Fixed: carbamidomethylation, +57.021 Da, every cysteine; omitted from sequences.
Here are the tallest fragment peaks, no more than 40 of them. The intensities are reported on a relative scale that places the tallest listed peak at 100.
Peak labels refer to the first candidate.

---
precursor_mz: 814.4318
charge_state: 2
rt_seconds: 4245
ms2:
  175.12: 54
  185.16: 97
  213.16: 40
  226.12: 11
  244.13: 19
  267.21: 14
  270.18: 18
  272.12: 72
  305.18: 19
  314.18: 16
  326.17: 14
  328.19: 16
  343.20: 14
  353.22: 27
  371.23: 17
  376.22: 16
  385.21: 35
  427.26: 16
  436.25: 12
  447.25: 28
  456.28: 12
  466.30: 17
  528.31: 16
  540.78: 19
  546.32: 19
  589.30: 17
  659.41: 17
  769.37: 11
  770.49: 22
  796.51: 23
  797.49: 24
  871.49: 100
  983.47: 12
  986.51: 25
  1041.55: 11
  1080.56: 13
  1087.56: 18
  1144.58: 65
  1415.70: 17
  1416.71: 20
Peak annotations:
185.16,a2
213.16,b2
272.12,internal-VN[Deamidated]G
305.18,y3
326.17,internal-PDI
328.19,b3
376.22,y4
385.21,b4
436.25,y9²⁺
447.25,y5
528.31,y6-H2O
546.32,y6
659.41,y7
871.49,y9
986.51,y10
1087.56,y11
1144.58,y12
1415.70,y15
1416.71,y15 M+1
Possible sequences:
1. IVN[Deamidated]GVGTDPDIVAASAK: secure, 99%
Modified residues: deamidation on N3; Error: +1.6 ppm; Bonds covered: 12 of 16; Protein: 2-isopropylmalate synthase (leuA, Q1LPX2); Protein's organism: Cupriavidus metallidurans

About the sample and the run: The sample was taken from Cupriavidus metallidurans CH34. The sample: medium: Tris-buffered mineral salt medium with sodium gluconate. Proteins were proteolysed with trypsin. Instrument: Orbitrap Exploris 480 (fragmentation by HCD).